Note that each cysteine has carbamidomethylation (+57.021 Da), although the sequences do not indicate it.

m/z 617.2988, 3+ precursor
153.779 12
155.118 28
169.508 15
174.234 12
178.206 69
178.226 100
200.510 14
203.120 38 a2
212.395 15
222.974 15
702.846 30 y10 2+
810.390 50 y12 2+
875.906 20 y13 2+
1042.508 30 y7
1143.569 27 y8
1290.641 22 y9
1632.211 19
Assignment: VMSQNFTNCHTK(+114.04)IR (confidence 0.90)
Share of listed intensity explained: 42%
Backbone bonds with an ion: 6 of 13
Organism: Homo sapiens
Order taken from the database: S3-Q4, N8-R14

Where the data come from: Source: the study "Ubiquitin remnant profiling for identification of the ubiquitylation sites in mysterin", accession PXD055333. Organism of origin: Homo sapiens. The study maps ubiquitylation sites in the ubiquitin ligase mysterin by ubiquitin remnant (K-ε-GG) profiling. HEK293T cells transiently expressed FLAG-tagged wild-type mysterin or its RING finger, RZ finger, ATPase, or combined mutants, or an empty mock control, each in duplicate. Experimental condition: strain: HEK293T; material: cells; genotype: mysterin wild type overexpression; extract: K-ε-GG ubiquitin remnant peptide enrichment. Peptides were generated by digestion with trypsin. Fragmentation was carried out by HCD, with Orbitrap Fusion Lumos as the instrument.